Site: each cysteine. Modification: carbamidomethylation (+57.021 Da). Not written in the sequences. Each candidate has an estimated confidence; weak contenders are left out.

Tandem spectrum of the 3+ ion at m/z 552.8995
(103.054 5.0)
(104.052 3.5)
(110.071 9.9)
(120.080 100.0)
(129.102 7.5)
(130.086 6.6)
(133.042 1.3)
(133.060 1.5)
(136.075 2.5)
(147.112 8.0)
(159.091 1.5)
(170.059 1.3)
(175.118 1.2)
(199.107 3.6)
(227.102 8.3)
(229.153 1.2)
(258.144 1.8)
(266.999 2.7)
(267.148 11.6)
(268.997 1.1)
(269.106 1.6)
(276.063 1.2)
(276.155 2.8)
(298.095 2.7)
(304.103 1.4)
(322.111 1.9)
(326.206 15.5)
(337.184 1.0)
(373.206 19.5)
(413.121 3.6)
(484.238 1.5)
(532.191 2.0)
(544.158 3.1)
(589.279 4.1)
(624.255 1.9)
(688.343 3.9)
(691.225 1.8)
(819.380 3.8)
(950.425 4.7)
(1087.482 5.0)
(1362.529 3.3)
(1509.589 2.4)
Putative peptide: FFDCHMMVSEPEK, 99%
Elemental formula: C72H105N17O22S3
Theoretical neutral mass: 1655.6782 Da
Precursor mass error: -0.9 ppm
Cleavages seen: 11 of 12
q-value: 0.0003
Residues the ladder does not order: S9-E10
Explained peaks:
104.052 immonium M
110.071 immonium H
120.080 immonium F
129.102 y1-H2O
130.086 y1-NH3
133.042 immonium C(cam)
147.112 y1
199.107 EP-CO internal
227.102 EP internal
258.144 y2-H2O
267.148 a2
269.106 HM internal
276.063 DC internal
276.155 y2
298.095 CH internal
373.206 y3
413.121 DCH internal
484.238 y4-H2O
544.158 DCHM internal
589.279 y5
624.255 y10^2
688.343 y6
819.380 y7
950.425 y8
1087.482 y9
1362.529 y11
1509.589 y12

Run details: Proteins were proteolysed with trypsin. The mass spectrometer was Q Exactive. The peak lists were processed by MaxQuant, which moves fragments of known charge to their 1+ m/z.